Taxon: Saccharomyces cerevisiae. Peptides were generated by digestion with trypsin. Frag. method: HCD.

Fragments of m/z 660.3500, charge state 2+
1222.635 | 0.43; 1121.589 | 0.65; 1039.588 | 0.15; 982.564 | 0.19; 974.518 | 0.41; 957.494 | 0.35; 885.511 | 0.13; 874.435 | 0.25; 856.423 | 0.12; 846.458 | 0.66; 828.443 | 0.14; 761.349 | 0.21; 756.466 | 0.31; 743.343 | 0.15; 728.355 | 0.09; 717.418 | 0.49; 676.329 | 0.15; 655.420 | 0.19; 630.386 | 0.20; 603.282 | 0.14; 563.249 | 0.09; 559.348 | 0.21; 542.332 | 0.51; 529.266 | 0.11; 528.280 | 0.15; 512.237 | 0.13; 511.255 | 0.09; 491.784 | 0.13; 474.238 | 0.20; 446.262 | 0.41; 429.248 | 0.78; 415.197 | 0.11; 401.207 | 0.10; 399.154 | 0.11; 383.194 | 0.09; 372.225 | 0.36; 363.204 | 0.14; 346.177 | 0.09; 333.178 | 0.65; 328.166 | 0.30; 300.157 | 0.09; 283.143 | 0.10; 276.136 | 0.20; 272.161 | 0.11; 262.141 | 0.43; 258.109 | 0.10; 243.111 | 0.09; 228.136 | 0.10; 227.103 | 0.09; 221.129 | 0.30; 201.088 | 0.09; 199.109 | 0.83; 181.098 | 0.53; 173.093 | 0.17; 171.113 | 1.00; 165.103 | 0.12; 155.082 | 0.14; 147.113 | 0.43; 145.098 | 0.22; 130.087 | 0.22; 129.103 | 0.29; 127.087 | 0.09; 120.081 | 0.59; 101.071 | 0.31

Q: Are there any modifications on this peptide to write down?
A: None to report.

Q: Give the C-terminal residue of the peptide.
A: K (lysine).

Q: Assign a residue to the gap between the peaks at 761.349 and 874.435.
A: The spacing of 113.086 matches leucine or isoleucine (L/I), whose residue mass is 113.084.

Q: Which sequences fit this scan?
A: PTFQESALIADK - 99%

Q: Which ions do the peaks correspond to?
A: 101.071 is immonium Q; 120.081 is immonium F; 129.103 is y1-H2O; 130.087 is y1-NH3; 147.113 is y1; 171.113 is a2; 181.098 is b2-H2O; 199.109 is b2; 258.109 is int. QE; 262.141 is y2; 272.161 is int. SAL; 276.136 is int. FQ; 300.157 is int. IAD; 328.166 is b3-H2O; 333.178 is y3; 346.177 is b3; 401.207 is int. ESAL; 446.262 is y4; 474.238 is b4; 559.348 is y5; 603.282 is b5; 630.386 is y6; 717.418 is y7; 743.343 is b7-H2O; 761.349 is b7; 828.443 is y8-H2O; 846.458 is y8; 856.423 is b8-H2O; 874.435 is b8; 957.494 is y9-NH3; 974.518 is y9; 1121.589 is y10; 1222.635 is y11